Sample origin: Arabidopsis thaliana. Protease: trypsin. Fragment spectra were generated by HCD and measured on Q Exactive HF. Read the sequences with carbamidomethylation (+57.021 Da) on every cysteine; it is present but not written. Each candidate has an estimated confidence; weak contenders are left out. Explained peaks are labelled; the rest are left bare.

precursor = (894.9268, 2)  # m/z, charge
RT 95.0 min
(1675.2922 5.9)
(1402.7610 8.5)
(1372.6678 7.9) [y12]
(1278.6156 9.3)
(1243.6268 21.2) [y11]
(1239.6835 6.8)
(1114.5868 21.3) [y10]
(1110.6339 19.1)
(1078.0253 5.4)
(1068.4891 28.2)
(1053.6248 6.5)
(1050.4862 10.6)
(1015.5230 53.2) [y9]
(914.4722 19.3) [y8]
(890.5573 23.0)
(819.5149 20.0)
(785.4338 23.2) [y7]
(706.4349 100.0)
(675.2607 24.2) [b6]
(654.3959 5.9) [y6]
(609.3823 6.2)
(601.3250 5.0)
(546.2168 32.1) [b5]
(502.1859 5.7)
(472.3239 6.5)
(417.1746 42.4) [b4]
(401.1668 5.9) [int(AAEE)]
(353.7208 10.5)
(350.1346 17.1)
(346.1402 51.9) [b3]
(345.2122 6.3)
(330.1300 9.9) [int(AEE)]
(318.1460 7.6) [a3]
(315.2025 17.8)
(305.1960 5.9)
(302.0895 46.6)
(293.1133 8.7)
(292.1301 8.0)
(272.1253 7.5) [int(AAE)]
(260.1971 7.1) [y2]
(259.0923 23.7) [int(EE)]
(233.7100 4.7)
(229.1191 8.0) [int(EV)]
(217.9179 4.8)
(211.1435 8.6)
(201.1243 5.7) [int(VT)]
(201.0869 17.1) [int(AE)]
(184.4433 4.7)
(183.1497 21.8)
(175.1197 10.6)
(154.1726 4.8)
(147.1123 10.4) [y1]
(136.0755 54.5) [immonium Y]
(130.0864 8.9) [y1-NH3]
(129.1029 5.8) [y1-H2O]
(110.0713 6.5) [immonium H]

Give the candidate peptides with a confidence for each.
[-17.0265]-QYAAEEVTEMSGHLLK [high]

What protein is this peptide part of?
Phospholipase D gamma 1 (PLDGAMMA1, Q9T053), residues 803 to 818; number of other genes with the same peptide: 9.

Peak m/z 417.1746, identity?
Identity of m/z 417.1746: b4 - the first 4 residues (QYAA), charge 1+.

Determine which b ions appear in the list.
b3, b4, b5 and b6.

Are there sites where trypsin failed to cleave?
Missed sites: 0.